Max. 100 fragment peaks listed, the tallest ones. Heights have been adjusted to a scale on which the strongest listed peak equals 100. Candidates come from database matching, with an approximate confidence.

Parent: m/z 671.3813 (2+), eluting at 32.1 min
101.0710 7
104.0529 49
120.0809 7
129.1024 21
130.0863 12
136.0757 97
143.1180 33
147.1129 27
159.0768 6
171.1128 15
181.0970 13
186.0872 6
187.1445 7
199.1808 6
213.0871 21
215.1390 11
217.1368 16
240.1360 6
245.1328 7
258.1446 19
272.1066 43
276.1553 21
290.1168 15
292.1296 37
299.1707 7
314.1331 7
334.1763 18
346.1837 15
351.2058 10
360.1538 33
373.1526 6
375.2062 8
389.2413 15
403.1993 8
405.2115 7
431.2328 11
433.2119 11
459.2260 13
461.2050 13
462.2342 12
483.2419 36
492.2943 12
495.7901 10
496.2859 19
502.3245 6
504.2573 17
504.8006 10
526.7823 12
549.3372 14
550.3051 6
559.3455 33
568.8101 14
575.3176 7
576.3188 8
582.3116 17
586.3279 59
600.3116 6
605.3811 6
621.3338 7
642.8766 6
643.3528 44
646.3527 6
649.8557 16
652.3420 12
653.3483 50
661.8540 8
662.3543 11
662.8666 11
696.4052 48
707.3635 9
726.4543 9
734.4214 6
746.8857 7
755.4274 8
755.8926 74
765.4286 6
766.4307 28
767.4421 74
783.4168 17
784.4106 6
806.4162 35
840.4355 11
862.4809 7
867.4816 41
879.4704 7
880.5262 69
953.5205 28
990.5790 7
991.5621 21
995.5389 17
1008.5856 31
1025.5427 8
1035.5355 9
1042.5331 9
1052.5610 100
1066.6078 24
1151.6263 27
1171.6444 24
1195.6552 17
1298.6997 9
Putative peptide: GLYQLAHGLIEK
Estimated confidence: 0.99
Modified residues: none | Molecular formula: C62H100N16O17 | Theoretical neutral mass: 1340.7452 Da | Matched intensity: 45% | Bond coverage: 11 of 11 | Protein match: Heme NO binding domain protein (Celly_1240, F0RGN9) | Taxon: Cellulophaga lytica | Residues the ladder does not order: none
Ions assigned:
Imm-Q	101.0710
y1-H2O+	129.1024
y1-NH3+	130.0863
Imm-Y	136.0757
a2+	143.1180
y1+	147.1129
b2+	171.1128
y2-H2O+	258.1446
y2+	276.1553
int. YQ	292.1296
b3+	334.1763
y3+	389.2413
int. LYQ	405.2115
b4+	462.2342
y9-H2O++	495.7901
y9-NH3++	496.2859
y4+	502.3245
y9++	504.8006
y5+	559.3455
b5+	575.3176
y10++	586.3279
y11++	642.8766
b6+	646.3527
p-NH3++	662.8666
y6+	696.4052
y7+	767.4421
b7+	783.4168
b8+	840.4355
y8+	880.5262
b9+	953.5205
y9-H2O+	990.5790
y9-NH3+	991.5621
y9+	1008.5856
b10+	1066.6078
y10+	1171.6444
b11+	1195.6552
Further peaks fit a co-eluting peptide: ASMITPDFVGQTIAVHNGR, charge 3, m/z 672.01; its peaks: b2+ 159.0768, b3+ 290.1168, y3+ 346.1837, b4+ 403.1993, y4+ 483.2419, y5+ 582.3116, y6+ 653.3483, y7+ 766.4307, y8+ 867.4816, y9+ 995.5389, y10+ 1052.5610, y11+ 1151.6263, y12+ 1298.6997

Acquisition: The study's record names Cellulophaga lytica and Pseudosulfitobacter pseudonitzschiae. The protease here was trypsin. The instrument in this experiment was Orbitrap Exploris 480; ions were fragmented by HCD.